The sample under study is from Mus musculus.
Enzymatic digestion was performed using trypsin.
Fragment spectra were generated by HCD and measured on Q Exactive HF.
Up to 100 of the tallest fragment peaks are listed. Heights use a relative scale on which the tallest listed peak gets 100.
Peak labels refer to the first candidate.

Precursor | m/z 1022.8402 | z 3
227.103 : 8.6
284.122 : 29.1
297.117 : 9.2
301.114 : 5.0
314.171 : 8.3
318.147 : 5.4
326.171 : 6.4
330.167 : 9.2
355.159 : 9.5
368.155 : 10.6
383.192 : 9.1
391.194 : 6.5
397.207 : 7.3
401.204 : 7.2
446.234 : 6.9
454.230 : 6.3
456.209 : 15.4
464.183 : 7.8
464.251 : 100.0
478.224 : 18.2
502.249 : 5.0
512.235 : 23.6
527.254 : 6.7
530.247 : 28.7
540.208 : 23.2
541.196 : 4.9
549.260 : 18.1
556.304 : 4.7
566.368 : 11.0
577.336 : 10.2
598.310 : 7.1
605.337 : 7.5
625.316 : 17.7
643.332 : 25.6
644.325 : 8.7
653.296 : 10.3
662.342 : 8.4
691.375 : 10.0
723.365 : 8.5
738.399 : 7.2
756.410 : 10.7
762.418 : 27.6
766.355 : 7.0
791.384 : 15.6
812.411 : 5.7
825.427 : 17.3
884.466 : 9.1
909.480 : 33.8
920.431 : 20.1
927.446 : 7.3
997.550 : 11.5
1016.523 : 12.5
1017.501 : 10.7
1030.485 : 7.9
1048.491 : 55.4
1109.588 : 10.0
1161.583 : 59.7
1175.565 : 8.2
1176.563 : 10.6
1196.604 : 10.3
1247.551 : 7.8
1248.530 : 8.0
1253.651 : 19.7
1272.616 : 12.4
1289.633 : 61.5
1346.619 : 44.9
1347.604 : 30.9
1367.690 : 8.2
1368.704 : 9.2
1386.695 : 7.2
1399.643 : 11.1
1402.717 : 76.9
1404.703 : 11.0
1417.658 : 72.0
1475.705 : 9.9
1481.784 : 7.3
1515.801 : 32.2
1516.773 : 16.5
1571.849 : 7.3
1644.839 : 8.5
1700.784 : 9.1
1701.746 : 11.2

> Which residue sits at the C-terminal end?
Lysine [K].

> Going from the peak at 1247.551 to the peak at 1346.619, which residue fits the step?
The two peaks differ by 99.068; this matches valine (V), residue mass 99.068.

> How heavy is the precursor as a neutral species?
3065.499 Da, calculated as (m/z − 1.00728) × 3.

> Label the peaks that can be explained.
464.251  y4
577.336  y5
691.375  y6
762.418  y7
909.480  y8
1109.588  y10
1253.651  y12
1481.784  y14
825.427  y16^2
297.117  b3
368.155  b4
540.208  b6
653.296  b7
1247.551  b12
1346.619  b13
1417.658  b14
1700.784  b17
1399.643  b14-H2O
927.446  b19-NH3^2
284.122  internal-PAD
301.114  internal-GAGD
318.147  internal-PGY
355.159  internal-APAD
397.207  internal-PADL
454.230  internal-PADLG

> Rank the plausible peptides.
[-17.0265]-QQGAGDLC[+57.0215]PSHLVAPADLGSSLFANIPGYK (confident, 99%)
Looks chimeric with: SLEAEILQLQEELASSER, 2+, precursor 1023.03. Ions: b3 330.167, y3 391.194, b4 401.204, y4 478.224, b5 530.247, y5 549.260, b6 643.332, y8 920.431, y9 1048.491, y10 1161.583, y11 1289.633, y12 1402.717, y13 1515.801, y14 1644.839